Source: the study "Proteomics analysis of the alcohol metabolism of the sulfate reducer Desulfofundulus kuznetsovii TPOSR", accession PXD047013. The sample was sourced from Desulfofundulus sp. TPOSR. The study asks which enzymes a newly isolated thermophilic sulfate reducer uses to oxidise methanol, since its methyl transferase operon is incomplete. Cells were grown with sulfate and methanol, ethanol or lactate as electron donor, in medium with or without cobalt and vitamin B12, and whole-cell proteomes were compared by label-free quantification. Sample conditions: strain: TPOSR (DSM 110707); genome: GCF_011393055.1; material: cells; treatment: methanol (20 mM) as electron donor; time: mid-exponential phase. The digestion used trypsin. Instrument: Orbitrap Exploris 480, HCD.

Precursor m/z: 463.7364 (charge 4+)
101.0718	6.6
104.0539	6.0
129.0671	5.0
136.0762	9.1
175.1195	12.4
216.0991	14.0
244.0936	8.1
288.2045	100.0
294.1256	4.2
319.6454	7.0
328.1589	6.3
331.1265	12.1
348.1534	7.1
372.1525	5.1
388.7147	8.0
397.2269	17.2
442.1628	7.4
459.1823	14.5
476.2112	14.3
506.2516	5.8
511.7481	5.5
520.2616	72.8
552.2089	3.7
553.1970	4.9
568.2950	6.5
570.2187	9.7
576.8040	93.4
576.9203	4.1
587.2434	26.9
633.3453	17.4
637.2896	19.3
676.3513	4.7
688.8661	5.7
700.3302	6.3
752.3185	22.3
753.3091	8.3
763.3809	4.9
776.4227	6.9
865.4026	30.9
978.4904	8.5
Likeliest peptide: TNDQQILDMPHRDLR, 99%
Modifications: none | Formula: C76H126N26O26S | Mass error: +5.8 ppm | Explained intensity: 74% | Backbone bonds with an ion: 9 of 14 | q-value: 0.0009 | Precursor neutral mass: 1850.916 Da | Residues whose order the peaks leave open: T1-N2, D8-M9, P10-D13
Annotation: Imm-Q = 101.0718 | Imm-M = 104.0539 | y(1) = 175.1195 | b(2) = 216.0991 | int DQ = 244.0936 | y(2) = 288.2045 | b(3) = 331.1265 | int DQQ = 372.1525 | y(6)-17^2 = 388.7147 | y(6)^2 = 397.2269 | b(4)-17 = 442.1628 | b(4) = 459.1823 | int PHRD = 506.2516 | y(8)-17^2 = 511.7481 | y(8)^2 = 520.2616 | y(9)-17^2 = 568.2950 | b(5)-17 = 570.2187 | y(9)^2 = 576.8040 | b(5) = 587.2434 | y(10)^2 = 633.3453 | y(11)-17^2 = 688.8661 | b(6) = 700.3302 | y(6)-17 = 776.4227